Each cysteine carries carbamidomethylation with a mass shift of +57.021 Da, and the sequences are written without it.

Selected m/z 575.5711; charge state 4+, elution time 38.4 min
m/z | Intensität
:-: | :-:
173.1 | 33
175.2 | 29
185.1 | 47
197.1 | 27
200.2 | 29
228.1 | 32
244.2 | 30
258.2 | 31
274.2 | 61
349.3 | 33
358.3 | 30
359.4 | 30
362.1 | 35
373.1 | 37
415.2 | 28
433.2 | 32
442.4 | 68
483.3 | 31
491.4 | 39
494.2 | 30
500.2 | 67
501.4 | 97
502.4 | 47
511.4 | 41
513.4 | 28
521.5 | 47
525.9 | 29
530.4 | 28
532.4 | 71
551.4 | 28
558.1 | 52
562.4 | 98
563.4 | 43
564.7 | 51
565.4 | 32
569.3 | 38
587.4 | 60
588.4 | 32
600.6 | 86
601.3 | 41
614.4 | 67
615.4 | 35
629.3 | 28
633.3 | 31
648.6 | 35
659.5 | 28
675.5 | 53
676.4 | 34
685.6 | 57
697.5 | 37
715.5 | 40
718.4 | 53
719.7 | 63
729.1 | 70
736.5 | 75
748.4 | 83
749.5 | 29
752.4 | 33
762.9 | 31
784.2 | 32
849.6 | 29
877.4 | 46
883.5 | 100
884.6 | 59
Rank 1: KATSLLTQSGLASSAPAKSPGAQK (99%)
Theoretical neutral mass: 2298.2543 Da; Protein's organism: Mus musculus; Measured neutral mass: 2298.255 Da; Residues whose order the peaks leave open: K1-A2, T3-L5, T7-Q8, L11-A15, P16-K18, P20-K24
Peak labels: 500.2 = y5 | 587.4 = y6 | 883.5 = y9 | 685.6 = y15++ | 729.1 = y16++ | 200.2 = b2 | 501.4 = b5 | 614.4 = b6 | 494.2 = b10++ | 358.3 = b7++ or y7++ | 600.6 = y13++ or y19+++ | 715.5 = y7 or b7 | 615.4 = b6 isotope | 884.6 = y9 isotope

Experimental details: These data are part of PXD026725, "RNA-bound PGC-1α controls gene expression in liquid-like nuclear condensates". Taxon: Mus musculus. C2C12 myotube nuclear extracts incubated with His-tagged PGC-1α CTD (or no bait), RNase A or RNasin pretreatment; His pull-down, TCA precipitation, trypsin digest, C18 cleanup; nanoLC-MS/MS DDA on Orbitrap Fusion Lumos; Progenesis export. Enzyme used for proteolysis: trypsin. Fragment masses are of low resolution, good to about 0.5 m/z.